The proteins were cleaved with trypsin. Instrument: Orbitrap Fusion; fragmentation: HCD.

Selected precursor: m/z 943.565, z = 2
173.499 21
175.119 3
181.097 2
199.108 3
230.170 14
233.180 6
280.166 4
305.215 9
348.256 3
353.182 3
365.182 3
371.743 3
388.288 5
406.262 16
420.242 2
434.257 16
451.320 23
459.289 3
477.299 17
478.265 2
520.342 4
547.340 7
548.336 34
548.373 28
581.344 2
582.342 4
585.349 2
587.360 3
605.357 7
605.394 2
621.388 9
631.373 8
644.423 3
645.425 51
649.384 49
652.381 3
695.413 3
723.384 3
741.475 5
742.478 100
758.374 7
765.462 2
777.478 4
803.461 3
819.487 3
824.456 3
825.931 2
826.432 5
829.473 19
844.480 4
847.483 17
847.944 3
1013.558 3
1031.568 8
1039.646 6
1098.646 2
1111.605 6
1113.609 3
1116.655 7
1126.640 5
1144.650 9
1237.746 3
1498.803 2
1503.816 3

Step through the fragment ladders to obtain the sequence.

Since the precursor at m/z 943.565 has charge 2+, its neutral mass is 1885.115 Da.

The y series goes from the C-terminus, and its starting value is water plus a proton (19.018):
y1 451.320: +432.302 = K(+304.21)
y2 548.373: +97.053 = P
y3 645.425: +97.052 = P
y4 742.478: +97.053 = P
y(n) 1039.646: +297.168 = a stretch that the mass alone does not identify
y(n) 1237.746: +198.100 = possibly P + T
End of the y ladder to MH+: 648.38 = a stretch that the mass alone does not identify

b series read N-terminus first; origin at a proton (1.007):
b1 406.262: +405.255 = T with the terminal +304.21
b2 477.299: +71.037 = A
b3 548.336: +71.037 = A
b4 649.384: +101.048 = T
b6 847.483: +198.099 = possibly P + T
b8 1031.568: +184.085 = possibly P + S
b9 1144.650: +113.082 = L/I

From these steps alone: [+304.2071]-TAAT<198.099><184.085>LPPPK[+304.2071]. I and L are not distinguished.

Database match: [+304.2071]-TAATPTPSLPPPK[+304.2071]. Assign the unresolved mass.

- PT: calculated 198.100, observed 198.099
- PS: calculated 184.085, observed 184.085
The whole peptide comes to 1885.117 Da, against 1885.115 measured.

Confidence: high
Matched peaks:
m/z 451.320: y1
m/z 548.373: y2
m/z 645.425: y3
m/z 742.478: y4
m/z 1039.646: y7
m/z 1237.746: y9
m/z 406.262: b1
m/z 477.299: b2
m/z 548.336: b3
m/z 649.384: b4
m/z 847.483: b6
m/z 1031.568: b8
m/z 1144.650: b9
m/z 459.289: b2-H2O
m/z 631.373: b4-H2O
m/z 829.473: b6-H2O
m/z 1013.558: b8-H2O
m/z 1126.640: b9-H2O
m/z 520.342: a3
m/z 621.388: a4
m/z 819.487: a6
m/z 1116.655: a9
m/z 181.097: internal TP-H2O
m/z 199.108: internal TP
m/z 305.215: intact tag